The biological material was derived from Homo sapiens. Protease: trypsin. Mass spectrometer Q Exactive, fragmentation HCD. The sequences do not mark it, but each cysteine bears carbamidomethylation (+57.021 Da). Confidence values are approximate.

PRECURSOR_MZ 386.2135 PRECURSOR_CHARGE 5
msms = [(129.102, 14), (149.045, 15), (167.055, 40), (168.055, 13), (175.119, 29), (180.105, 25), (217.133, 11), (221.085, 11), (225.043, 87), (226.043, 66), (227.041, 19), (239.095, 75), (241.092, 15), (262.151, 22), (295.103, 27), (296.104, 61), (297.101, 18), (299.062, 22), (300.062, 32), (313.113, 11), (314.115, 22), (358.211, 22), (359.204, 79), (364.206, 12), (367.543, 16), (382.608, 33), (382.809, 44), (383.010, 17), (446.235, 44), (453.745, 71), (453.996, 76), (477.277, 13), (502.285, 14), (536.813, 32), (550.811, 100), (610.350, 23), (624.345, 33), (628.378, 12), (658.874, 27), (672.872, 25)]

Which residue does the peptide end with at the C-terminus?
R, that is, arginine.

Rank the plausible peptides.
PWIRRPFFPFHSPSR [very strong]

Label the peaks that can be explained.
y1 175.119, y2 262.151, y3 359.204, y3++ 180.105, y4 446.235, b7++ 477.277, b8++ 550.811, b8+++ 367.543, b10++ 672.872, precursor-H2O^5 382.608, precursor-NH3^5 382.809, precursor-NH3^5 isotope 383.010

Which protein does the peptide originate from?
Alpha-crystallin B chain (CRYAB, P02511), residues 8 to 22.

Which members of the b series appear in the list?
b7, b8 and b10.

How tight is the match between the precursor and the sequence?
With a calculated m/z of 386.2106, the error comes to +7.5 ppm.